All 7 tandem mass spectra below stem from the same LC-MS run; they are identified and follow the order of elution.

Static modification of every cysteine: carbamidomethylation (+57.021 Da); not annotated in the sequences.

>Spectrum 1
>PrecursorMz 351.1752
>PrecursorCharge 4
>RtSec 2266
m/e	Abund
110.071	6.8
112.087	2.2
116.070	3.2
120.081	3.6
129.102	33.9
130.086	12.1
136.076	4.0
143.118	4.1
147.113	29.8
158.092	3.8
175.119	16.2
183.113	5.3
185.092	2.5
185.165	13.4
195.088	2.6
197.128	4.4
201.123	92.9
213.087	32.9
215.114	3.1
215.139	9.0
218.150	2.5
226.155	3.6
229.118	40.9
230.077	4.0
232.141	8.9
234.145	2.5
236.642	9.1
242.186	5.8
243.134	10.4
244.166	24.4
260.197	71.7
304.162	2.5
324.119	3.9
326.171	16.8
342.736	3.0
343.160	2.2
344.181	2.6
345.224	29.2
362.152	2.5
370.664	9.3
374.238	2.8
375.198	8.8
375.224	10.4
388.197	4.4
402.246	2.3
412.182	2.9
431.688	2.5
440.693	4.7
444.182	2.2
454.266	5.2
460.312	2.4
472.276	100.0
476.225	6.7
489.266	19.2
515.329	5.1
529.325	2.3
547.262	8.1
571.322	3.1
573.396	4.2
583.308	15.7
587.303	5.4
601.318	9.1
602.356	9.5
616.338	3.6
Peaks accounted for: y1 175.119, y2 232.141, y3 345.224, y5 515.329, b6++ 370.664, b7++ 444.182, y1-NH3 158.092, y2-NH3 215.114, b6-NH3++ 362.152, H immonium 110.071, R-NH3 immonium 112.087
Candidates:
1. KHETEDM[+15.9949]GILGR 90%
Precursor mass error: -0.1 ppm | Source protein: Glycerol-3-phosphate dehydrogenase [NAD(P)+] (gpsA, A0A857DIT5) | Location: 325-336

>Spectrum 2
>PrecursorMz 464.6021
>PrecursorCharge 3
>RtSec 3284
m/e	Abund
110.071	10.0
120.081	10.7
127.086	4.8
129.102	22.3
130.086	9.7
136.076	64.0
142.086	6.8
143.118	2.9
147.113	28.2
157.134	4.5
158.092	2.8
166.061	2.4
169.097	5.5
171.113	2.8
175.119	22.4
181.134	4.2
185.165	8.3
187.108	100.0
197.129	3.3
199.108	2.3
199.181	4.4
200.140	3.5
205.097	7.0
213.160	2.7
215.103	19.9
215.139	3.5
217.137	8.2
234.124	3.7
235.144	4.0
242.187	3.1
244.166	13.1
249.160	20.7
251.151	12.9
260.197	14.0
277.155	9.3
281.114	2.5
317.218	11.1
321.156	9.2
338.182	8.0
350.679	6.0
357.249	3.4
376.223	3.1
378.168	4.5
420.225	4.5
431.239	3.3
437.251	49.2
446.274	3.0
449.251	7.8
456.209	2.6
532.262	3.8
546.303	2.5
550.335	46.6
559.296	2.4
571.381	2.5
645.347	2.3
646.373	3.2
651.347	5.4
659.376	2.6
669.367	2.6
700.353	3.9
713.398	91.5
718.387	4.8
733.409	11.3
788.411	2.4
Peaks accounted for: y1 147.113, y2 260.197, y6 646.373, y7 733.409, b2 251.151, b4 449.251, b5 546.303, y1-H2O 129.102, y1-NH3 130.086, y2-H2O 242.187, b4-H2O 431.239, H immonium 110.071
Candidates:
1. LHPTPISGTDLLK 90%
Precursor mass error: +1.8 ppm | Source protein: 2-hydroxyacyl-CoA dehydratase (GQ588_12615, A0A857DJ96) | Location: 184-196
Apparently also in the isolation window: DVYIVYR (2+), giving y1 175.119, b2 215.103, y2 338.182, b3 378.168, y3 437.251, y4 550.335, y5 713.398

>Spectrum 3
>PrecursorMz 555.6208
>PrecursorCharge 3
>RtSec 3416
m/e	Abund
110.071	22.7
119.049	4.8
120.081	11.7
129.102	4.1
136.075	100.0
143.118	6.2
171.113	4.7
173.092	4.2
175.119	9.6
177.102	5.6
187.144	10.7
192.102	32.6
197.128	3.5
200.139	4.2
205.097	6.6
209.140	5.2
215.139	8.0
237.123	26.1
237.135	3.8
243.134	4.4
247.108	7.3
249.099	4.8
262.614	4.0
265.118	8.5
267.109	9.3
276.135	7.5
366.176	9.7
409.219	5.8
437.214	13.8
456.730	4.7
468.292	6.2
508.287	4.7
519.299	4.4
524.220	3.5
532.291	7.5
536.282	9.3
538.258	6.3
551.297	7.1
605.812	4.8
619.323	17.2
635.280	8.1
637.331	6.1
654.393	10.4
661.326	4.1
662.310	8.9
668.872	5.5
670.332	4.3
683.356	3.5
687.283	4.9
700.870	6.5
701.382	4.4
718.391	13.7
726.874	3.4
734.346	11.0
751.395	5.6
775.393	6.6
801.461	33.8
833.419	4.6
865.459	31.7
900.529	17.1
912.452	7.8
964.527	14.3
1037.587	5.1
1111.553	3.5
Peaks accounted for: y1 175.119, y4 532.291, y5 619.323, y6 718.391, y7 865.459, y8 964.527, y9++ 551.297, y12++ 700.870, y13++ 751.395, b2 265.118, y4-CH4SO 468.292, y6-CH4SO 654.393, y7-CH4SO 801.461, y8-CH4SO 900.529, y9-CH4SO 1037.587, y9-CH4SO++ 519.299, y12-CH4SO++ 668.872, b2-H2O 247.108, a2 237.123, int. AV-CO 143.118, int. AV 171.113, int. TA 173.092, int. HV-CO 209.140, int. HV 237.135, int. EH-H2O 249.099, int. EH 267.109, int. VEH 366.176, int. AVEH 437.214, H immonium 110.071, F immonium 120.081, Y immonium 136.075
Candidates:
1. YTAVEHVFVSPM[+15.9949]LR 99%
Precursor mass error: +0.8 ppm | Source protein: Histidine phosphatase family protein (GQ588_08415, A0A857DH71) | Location: 46-59
Apparently also in the isolation window: GFAVVAEEMR (2+), giving b2 205.097, b3 276.135, y5 635.280, y6 734.346, y7 833.419

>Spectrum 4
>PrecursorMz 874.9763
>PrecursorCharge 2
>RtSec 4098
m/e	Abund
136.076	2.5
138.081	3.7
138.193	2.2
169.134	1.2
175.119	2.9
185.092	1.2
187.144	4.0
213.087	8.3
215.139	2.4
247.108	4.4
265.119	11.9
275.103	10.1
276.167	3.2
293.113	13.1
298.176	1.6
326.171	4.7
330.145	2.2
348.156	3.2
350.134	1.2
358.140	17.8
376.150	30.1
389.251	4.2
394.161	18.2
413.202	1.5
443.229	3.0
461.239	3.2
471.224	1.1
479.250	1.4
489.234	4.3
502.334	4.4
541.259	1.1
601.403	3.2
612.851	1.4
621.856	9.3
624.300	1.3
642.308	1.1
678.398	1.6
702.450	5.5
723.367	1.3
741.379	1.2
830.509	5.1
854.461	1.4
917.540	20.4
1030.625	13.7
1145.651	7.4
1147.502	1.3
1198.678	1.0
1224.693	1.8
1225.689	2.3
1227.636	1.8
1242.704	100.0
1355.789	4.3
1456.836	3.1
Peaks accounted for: y1 175.119, y2 276.167, y3 389.251, y4 502.334, y5 601.403, y6 702.450, y7 830.509, y8 917.540, y9 1030.625, y10 1145.651, y11 1242.704, y11++ 621.856, y12 1355.789, y12++ 678.398, y13 1456.836, b2 293.113, b3 394.161, y11-H2O 1224.693, y11-NH3 1225.689, y11-H2O++ 612.851, b2-H2O 275.103, b3-H2O 376.150, b4-H2O 489.234, a2 265.119, int. PD-CO 185.092, int. TL-CO 187.144, int. PD 213.087, int. TL 215.139, int. LPD 326.171, int. PDIS 413.202, int. PDISQ 541.259, int. PDISQT 642.308, Y immonium 136.076
Candidates:
1. EYTLPDISQTVIITR 99%
Precursor mass error: +1.4 ppm | Source protein: Precorrin-4 C(11)-methyltransferase (cobM, A0A857DLV1) | Location: 122-136

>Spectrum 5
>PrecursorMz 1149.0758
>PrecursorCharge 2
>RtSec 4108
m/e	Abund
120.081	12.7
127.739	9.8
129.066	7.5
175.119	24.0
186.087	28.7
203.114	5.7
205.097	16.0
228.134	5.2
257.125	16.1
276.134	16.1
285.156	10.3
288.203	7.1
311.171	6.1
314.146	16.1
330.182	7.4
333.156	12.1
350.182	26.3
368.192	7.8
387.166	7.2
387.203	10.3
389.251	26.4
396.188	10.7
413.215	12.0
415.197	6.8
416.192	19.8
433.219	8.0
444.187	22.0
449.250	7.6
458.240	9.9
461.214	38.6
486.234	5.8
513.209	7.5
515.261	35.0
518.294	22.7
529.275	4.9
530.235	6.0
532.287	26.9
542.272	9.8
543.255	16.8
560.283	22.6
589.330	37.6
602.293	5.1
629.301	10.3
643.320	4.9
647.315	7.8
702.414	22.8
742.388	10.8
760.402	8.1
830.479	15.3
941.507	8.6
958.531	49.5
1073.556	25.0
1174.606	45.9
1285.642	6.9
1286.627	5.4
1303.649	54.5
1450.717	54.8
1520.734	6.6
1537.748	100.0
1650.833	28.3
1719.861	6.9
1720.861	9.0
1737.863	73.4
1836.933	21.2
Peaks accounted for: y1 175.119, y2 288.203, y3 389.251, y4 518.294, y5 589.330, y6 702.414, y7 830.479, y8 958.531, y9 1073.556, y10 1174.606, y11 1303.649, y12 1450.717, y13 1537.748, y14 1650.833, y15 1737.863, y16 1836.933, b2 205.097, b3 276.134, b4 333.156, b5 461.214, b6 560.283, b7 647.315, b8 760.402, y8-NH3 941.507, y11-H2O 1285.642, y11-NH3 1286.627, y11-H2O++ 643.320, y13-NH3 1520.734, y15-H2O 1719.861, b5-NH3 444.187, b6-H2O 542.272, b6-NH3 543.255, b7-H2O 629.301, b8-H2O 742.388, a5 433.219, a6 532.287, int. GA 129.066, int. GQ 186.087, int. QV 228.134, int. QQ 257.125, int. GQV 285.156, int. GAGQ 314.146, F immonium 120.081, y15-H2O isotope 1720.861
Candidates:
1. FGAGQVSLSFETDQQLAETIR 99%
Precursor mass error: +1.5 ppm

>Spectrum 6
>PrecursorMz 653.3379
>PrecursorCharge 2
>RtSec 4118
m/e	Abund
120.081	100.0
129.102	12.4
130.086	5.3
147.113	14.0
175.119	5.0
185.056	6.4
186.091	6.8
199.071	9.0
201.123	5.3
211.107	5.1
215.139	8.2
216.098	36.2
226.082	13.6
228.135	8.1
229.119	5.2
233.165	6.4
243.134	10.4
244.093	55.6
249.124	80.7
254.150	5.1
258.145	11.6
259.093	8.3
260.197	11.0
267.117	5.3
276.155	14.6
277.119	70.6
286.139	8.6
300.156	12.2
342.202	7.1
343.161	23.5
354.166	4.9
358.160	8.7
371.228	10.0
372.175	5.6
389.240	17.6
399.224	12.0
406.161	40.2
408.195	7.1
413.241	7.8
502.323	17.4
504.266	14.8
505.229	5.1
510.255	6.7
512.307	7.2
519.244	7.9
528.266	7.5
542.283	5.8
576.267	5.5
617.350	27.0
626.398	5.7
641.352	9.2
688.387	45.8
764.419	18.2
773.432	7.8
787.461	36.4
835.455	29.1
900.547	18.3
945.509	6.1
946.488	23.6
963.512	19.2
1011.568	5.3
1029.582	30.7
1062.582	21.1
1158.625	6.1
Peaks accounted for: y1 147.113, y2 260.197, y3 389.240, y4 504.266, y5 617.350, y6 764.419, y7 835.455, y8 963.512, y9 1062.582, b2 244.093, b3 343.161, y1-H2O 129.102, y1-NH3 130.086, y3-H2O 371.228, y8-H2O 945.509, y8-NH3 946.488, b2-H2O 226.082, a2 216.098, int. EV-CO 201.123, int. EV-H2O 211.107, int. EL-CO 215.139, int. VQ 228.135, int. EV 229.119, int. EL 243.134, int. IDE 358.160, int. FIDE 505.229, F immonium 120.081
Candidates:
1. NEVQAFIDELK 99%
Precursor mass error: +0.0 ppm | Source protein: GntR family transcriptional regulator (GQ588_12165, A0A857DKL2) | Location: 85-95
Apparently also in the isolation window: FEELVADLIEK (2+), giving y2 276.155, b2 277.119, b3 406.161, y4 502.323, b4 519.244, y6 688.387, y7 787.461, y9 1029.582, y10 1158.625

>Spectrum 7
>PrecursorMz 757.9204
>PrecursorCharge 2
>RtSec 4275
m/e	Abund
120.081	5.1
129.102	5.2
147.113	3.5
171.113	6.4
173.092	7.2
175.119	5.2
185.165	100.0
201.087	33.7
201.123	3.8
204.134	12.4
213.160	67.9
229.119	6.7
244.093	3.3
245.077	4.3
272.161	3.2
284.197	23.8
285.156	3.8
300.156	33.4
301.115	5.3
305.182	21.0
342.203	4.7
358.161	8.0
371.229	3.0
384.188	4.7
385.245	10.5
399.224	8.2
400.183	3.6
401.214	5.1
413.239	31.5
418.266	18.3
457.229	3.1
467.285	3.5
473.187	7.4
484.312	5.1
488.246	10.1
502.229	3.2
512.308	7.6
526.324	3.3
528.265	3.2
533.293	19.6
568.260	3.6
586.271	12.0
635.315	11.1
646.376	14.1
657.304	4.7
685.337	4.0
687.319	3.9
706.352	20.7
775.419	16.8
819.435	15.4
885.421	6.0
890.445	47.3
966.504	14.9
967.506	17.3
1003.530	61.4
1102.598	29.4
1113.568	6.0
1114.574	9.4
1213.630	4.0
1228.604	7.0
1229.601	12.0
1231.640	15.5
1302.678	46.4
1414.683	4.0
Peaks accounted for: y1 147.113, y2 204.134, y3 305.182, y4 418.266, y5 533.293, y6 646.376, y7 775.419, y8 890.445, y9 1003.530, y10 1102.598, y11 1231.640, y12 1302.678, b2 213.160, b3 284.197, b4 413.239, b5 512.308, y1-H2O 129.102, y11-H2O 1213.630, a2 185.165, a4 385.245, a5 484.312, int. VA 171.113, int. AE-CO 173.092, int. AE 201.087, int. EV-CO 201.123, int. EV 229.119, int. DE 245.077, int. LTG 272.161, int. VAE 300.156, int. EVL 342.203, int. LDE 358.161, int. VAEV 399.224, int. EVLD 457.229, int. DELD 473.187
Candidates:
1. LVAEVLDELDLTGK 99%
Precursor mass error: +1.5 ppm | Source protein: 2-oxoglutarate oxidoreductase (GQ588_09200, A0A857DIN1) | Location: 30-43
Apparently also in the isolation window: VGQDFFLAFSPER (2+), giving y1 175.119, b3 285.156, b4 400.183, y3 401.214, y4 488.246, y5 635.315, y6 706.352, y7 819.435, y8 966.504, y9 1113.568, y10 1228.604

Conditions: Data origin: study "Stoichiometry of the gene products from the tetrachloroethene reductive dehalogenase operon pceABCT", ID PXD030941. Taxonomy: Dehalobacter restrictus. Cell-free extracts and soluble and membrane fractions from cultures grown on H2 with tetrachloroethene were analysed by discovery shotgun proteomics. These runs guided peptide selection for a targeted, heavy-peptide quantification. Proteolysis was carried out with trypsin. MS2 spectra: HCD, acquired on Orbitrap Exploris 480.